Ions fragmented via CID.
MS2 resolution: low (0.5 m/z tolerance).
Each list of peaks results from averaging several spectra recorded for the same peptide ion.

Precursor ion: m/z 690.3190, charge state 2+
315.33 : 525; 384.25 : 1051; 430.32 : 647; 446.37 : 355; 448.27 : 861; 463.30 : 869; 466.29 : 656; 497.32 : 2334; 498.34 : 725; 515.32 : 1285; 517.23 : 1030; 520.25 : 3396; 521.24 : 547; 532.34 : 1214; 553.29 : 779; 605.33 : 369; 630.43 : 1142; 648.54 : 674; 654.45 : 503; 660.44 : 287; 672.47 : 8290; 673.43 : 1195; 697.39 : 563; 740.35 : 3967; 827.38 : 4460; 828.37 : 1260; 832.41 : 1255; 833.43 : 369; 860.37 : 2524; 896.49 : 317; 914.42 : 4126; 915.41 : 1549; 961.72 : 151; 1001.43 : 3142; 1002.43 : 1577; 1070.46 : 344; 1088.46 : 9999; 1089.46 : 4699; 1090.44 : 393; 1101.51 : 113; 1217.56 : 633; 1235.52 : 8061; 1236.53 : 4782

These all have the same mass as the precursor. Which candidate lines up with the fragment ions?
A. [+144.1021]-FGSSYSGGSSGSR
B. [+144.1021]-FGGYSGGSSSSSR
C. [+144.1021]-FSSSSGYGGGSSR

The answer is C, [+144.1021]-FSSSSGYGGGSSR.

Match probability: 0.99
Assignments:
- y12, 1088.46
- y12 isotope, 1089.46
- y9, 827.38
- y10, 914.42
- y8, 740.35
- y6, 520.25
- y11, 1001.43
- b7, 860.37
- y11 isotope, 1002.43
- y10 isotope, 915.41
- y9 isotope, 828.37
- a7, 832.41
- y5, 463.30
- b3-H2O, 448.27
- b4, 553.29
- b3, 466.29
- b6, 697.39
- y6 isotope, 521.24
- y12-H2O, 1070.46
- y10-H2O, 896.49
- b11-NH3, 1101.51